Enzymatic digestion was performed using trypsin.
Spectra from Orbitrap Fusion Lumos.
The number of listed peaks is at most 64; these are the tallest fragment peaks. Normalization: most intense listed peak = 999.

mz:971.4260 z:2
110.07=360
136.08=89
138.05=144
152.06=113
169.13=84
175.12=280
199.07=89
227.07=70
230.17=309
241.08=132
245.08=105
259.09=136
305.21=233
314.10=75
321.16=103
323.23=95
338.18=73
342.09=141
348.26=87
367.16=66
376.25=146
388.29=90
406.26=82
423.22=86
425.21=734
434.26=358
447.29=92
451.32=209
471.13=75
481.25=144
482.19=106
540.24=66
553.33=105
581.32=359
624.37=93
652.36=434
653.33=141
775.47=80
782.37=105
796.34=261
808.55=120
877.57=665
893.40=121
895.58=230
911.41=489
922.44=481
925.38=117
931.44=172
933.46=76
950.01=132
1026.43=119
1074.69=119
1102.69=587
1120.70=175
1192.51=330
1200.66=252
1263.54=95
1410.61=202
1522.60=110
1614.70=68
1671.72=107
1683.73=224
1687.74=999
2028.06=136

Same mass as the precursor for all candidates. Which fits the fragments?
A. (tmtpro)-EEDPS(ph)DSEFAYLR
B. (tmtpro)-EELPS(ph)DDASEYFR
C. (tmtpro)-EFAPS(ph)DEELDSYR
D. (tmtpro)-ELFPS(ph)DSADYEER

Choice C, (tmtpro)-EFAPS(ph)DEELDSYR.

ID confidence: high
Interpreted peaks:
175.12  y1 +R
338.18  y2 +Y
425.21  y3 +S
540.24  y4 +D
653.33  y5 +L
782.37  y6 +E
911.41  y7 +E
1026.43  y8 +D
434.26  b1 +(tmtpro)-E
581.32  b2 +F
652.36  b3 +A
321.16  y2-NH3
893.40  y7-H2O
1192.51  y10-H3PO4
1263.54  y11-H3PO4
1410.61  y12-H3PO4
933.46  b6-H3PO4
406.26  a1
553.33  a2
624.37  a3
922.44  precursor-H3PO4 2+
136.08  imm(Y)
305.21  cleaved tag